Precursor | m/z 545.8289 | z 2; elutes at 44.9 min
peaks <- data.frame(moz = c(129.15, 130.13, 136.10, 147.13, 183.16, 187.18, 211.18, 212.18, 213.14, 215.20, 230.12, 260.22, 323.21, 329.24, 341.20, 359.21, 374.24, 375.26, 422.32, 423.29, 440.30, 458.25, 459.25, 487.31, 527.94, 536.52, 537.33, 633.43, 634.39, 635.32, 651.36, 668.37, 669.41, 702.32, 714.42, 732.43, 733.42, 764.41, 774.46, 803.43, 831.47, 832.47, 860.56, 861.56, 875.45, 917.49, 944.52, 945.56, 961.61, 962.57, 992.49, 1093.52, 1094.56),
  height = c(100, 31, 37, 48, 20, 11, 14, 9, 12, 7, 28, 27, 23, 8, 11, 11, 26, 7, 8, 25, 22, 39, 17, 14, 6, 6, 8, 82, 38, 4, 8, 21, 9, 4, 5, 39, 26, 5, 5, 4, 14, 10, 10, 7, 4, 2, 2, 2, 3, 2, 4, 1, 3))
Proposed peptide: (ac)-STKVPIYLK
Probability correct: 99%
PTMs: acetylation on the N-terminus | Matched intensity: 66% | Cleavages seen: 7 of 8 | Organism: Homo sapiens | Measured neutral mass: 1089.643 Da | Residues whose order the peaks leave open: P5-I6
Interpreted peaks:
129.15 → y1-H2O
136.10 → immonium Y
147.13 → y1
213.14 → b2-H2O
260.22 → y2
341.20 → b3-H2O
359.21 → b3
423.29 → y3
440.30 → b4-H2O
458.25 → b4
633.43 → y5
634.39 → y5 iso1
651.36 → b6-NH3
668.37 → b6
669.41 → b6 iso1
714.42 → y6-H2O
732.43 → y6
803.43 → a7
831.47 → b7
832.47 → b7 iso1
860.56 → y7
861.56 → y7 iso1
944.52 → b8
961.61 → y8

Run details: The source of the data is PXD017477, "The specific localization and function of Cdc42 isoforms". Derived from Homo sapiens. Recorded for this sample: strain: HEK; material: cell lysate; extract: GFP-Trap immunoprecipitation, on-bead trypsin/LysC digest; time: 2 days after transfection. The proteins were cleaved with trypsin. MS2 spectra: HCD, acquired on Orbitrap Fusion. Low-resolution MS/MS; allow 0.5 m/z on fragment masses.